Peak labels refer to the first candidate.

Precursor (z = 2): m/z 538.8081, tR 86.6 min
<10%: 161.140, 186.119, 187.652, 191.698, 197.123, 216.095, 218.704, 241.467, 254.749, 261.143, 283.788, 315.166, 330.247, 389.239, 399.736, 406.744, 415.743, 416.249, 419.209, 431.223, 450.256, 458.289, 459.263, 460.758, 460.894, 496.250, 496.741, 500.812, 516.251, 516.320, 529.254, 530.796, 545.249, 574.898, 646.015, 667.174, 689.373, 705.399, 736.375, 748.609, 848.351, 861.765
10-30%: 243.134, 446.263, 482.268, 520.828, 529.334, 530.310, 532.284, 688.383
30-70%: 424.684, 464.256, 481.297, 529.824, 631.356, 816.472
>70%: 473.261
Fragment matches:
261.143 → y2
389.239 → y3
446.263 → y4
481.297 → y8^2
419.209 → b3
532.284 → b4
631.356 → b5
688.383 → b6
816.472 → b7
473.261 → b8^2
243.134 → y2-18
399.736 → b7-18^2
464.256 → b8-18^2
315.166 → GKE internal
Best match: DRFLVGKEL - 0.98
Modifications: none
Mass error: -0.9 ppm
Explained intensity: 53%
From protein: BAH and coiled-coil domain-containing protein 1 (BAHCC1, Q9P281)
Precursor neutral mass: 1075.602 Da
Order not fixed by the main ion series: R2-F3

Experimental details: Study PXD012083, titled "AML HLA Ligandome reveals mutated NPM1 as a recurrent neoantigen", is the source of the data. Species of origin: Homo sapiens. Conditions of this sample: material: peripheral blood mononuclear cells; clinical group: acute myeloid leukemia; extract: HLA-bound peptides (immunoprecipitation). Data were acquired on peptides that had not been treated with a protease. The technique used to fragment the peptides was CID.